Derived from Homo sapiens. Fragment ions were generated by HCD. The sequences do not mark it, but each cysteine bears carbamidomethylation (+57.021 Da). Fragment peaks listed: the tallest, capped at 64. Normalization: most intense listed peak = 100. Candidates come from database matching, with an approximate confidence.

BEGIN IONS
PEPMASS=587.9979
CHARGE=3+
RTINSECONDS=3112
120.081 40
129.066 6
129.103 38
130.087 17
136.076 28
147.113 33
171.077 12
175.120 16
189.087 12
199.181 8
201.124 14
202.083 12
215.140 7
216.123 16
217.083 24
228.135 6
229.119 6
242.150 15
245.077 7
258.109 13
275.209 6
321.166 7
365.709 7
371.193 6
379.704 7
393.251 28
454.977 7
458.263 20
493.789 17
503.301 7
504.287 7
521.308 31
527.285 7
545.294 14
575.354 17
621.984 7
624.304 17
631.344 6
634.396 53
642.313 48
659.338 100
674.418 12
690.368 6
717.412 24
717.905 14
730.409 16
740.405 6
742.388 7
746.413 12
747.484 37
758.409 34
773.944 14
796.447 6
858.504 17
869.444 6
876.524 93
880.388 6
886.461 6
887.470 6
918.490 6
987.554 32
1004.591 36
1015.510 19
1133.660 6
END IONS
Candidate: KTDLSNVQELLQFVK (99%)
Calculated monoisotopic mass: 1760.9672 Da | Precursor mass error: +2.6 ppm | Matched intensity: 77% | Order taken from the database: K1-L4, F13-V14
Peak annotations: y1 at 147.11, y3 at 393.25, y4 at 521.31, y5 at 634.40, y6 at 747.48, y7 at 876.52, y8 at 1004.59, b4 at 458.26, b5 at 545.29, b6 at 659.34, b7 at 758.41, b7^2+ at 379.70, b8 at 886.46, b9 at 1015.51, y1-18 at 129.10, y1-17 at 130.09, y4-18 at 503.30, y4-17 at 504.29, y7-18 at 858.50, y8-17 at 987.55, y8-18^2+ at 493.79, b5-18 at 527.29, b6-17 at 642.31, b6-18^2+ at 321.17, b7-18 at 740.41, b7-17^2+ at 371.19, b8-17 at 869.44, a6 at 631.34, a7 at 730.41, int TD-28 at 189.09, int LS at 201.12, int SN at 202.08, int TD at 217.08, int VQ at 228.14, int DL at 229.12, int LQ at 242.15, int QE at 258.11, immonium F at 120.08, b8 M+1 at 887.47